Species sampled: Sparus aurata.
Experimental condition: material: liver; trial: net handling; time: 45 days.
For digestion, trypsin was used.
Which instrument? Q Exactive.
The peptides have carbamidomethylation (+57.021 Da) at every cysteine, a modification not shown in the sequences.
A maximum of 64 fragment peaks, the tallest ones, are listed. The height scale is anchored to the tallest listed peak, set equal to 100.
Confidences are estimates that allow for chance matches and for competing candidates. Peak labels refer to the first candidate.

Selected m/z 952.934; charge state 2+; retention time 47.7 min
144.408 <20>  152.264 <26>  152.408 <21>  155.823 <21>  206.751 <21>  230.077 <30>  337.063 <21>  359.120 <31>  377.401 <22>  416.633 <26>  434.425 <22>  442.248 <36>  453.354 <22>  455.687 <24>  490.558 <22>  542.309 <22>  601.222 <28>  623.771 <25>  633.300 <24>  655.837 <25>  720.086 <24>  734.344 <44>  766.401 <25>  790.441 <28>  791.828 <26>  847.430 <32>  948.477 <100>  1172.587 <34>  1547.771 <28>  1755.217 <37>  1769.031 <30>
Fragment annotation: 948.477 y8 | 734.344 y6 | 1172.587 y10-NH3 | 847.430 y7 | 359.120 b3 | 230.077 b2 | 601.222 b5 | 633.300 y5
Suggested sequence: NDENQDQITITGYEHK
Estimated probability: 0.90
Modified residues: none
Formula: C79H121N23O32
Matched intensity: 36%
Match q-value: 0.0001
From protein: Vigilin (HDLBP, A0A671VJ82)
Protein positions: 1095-1110
Taxon: Sparus aurata
Neutral mass: 1903.853 Da
Order taken from the database: N1-D2, N4-Q5, D6-I8, G12-K16